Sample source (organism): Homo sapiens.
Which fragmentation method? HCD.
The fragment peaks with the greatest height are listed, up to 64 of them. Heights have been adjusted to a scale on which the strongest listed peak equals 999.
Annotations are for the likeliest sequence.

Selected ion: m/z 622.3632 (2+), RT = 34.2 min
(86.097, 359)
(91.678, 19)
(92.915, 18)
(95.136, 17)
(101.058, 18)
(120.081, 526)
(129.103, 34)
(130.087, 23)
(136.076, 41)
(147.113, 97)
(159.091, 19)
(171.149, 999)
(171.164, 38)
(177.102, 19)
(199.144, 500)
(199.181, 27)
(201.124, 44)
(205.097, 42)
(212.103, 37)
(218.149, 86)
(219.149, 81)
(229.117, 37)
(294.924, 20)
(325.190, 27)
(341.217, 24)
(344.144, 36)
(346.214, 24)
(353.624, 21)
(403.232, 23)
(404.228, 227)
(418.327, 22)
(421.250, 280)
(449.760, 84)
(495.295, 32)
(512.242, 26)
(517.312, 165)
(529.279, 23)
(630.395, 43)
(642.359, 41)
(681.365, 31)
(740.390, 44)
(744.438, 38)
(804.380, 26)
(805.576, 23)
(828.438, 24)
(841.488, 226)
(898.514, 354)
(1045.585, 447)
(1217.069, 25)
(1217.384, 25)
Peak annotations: 86.10 = imm. L/I | 120.08 = imm. F | 129.10 = y1-18 | 130.09 = y1-17 | 147.11 = y1 | 159.09 = imm. W | 171.15 = a2 | 177.10 = internal FG-28 | 199.14 = b2 | 201.12 = y2-17 | 205.10 = internal FG | 212.10 = internal PN | 218.15 = y2 | 341.22 = internal NLL | 346.21 = b3 | 403.23 = b4 | 404.23 = y3 | 421.25 = y7^2 | 449.76 = y8^2 | 517.31 = y4 | 630.40 = y5 | 744.44 = y6 | 841.49 = y7 | 898.51 = y8 | 1045.59 = y9
Best hit: VVFGPNLLWAK [firm]
Mods: none; Chemical formula: C62H94N14O13; Calculated mass: 1242.7125 Da; Explained intensity: 86%; Organism: Homo sapiens; Observed mass: 1242.712 Da; Order taken from the database: none